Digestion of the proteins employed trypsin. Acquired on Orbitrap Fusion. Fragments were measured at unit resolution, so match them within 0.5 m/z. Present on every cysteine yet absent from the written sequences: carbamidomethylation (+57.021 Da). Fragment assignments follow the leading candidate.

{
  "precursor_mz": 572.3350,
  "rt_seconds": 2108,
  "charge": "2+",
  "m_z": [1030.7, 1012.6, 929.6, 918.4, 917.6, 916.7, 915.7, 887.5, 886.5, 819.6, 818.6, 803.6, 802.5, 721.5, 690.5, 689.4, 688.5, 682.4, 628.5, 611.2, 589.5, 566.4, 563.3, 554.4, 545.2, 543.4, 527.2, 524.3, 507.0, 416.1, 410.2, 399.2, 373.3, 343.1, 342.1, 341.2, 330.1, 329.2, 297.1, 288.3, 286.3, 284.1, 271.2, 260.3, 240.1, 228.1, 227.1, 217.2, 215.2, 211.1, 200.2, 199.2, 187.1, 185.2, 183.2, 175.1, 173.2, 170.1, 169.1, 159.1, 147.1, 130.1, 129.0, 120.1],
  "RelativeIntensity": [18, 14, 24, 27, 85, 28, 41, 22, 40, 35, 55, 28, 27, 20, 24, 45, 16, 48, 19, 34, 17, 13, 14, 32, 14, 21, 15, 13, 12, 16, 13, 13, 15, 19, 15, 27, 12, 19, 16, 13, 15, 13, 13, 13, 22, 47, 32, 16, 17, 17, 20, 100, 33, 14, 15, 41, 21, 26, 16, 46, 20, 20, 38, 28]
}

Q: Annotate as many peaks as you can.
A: y1 +K = 147.1, y2 +I = 260.3, y3 +L = 373.3, y5 +SE = 589.5, y6 +V = 688.5, y7 +D = 803.6, y8 +N = 917.6, y9 +I = 1030.7, b2 +II = 227.1, b3 +N = 341.2, y1-H2O = 129.0, y9-H2O = 1012.6, a2 = 199.2, p-H2O 2+ = 563.3, y8 isotope = 918.4

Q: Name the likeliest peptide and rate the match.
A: IINDVSELIK - high, 99%

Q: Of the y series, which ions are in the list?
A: y1, y2, y3, y5, y6, y7, y8 and y9.

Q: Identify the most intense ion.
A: m/z 199.2 represents a2, namely the first 2 residues (II), charge 1+, minus CO.